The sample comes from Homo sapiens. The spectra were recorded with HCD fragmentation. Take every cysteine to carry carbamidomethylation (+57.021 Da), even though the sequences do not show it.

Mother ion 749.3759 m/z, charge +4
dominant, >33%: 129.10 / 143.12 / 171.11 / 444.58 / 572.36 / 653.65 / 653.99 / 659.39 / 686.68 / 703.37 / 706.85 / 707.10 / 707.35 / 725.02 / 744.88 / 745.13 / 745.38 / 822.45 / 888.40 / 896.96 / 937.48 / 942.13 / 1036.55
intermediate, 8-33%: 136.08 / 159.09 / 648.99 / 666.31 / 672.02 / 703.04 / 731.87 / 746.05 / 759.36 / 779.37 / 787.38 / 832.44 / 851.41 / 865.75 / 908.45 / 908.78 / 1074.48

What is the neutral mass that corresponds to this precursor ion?
Neutral mass: 2993.474 Da; formula: (m/z − 1.00728) × 4.

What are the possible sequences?
AVTKDEDEWKELEQKEVDYSGLRVQ
Posterior probability: 0.99
Alternative assignments: none close

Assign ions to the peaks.
y5 at 572.36, y6 at 659.39, y7 at 822.45, y8 at 937.48, y9 at 1036.55, y14++ at 832.44, y15++ at 896.96, y17+++ at 703.04, y18+++ at 746.05, y21+++ at 865.75, y22+++ at 908.45, y23+++ at 942.13, y23++++ at 706.85, b2 at 171.11, b7 at 759.36, b8 at 888.40, b9 at 1074.48, b11++ at 666.31, b13++ at 787.38, b14++ at 851.41, b16+++ at 653.65, b17+++ at 686.68, b18+++ at 725.02, b19+++ at 779.37, a2 at 143.12, p-H2O++++ at 744.88, p-NH3++++ at 745.13, imm Y at 136.08, imm W at 159.09, b16+++ M+1 at 653.99, y17+++ M+1 at 703.37, y23++++ M+1 at 707.10, y23++++ M+2 at 707.35, p-NH3++++ M+1 at 745.38, y22+++ M+1 at 908.78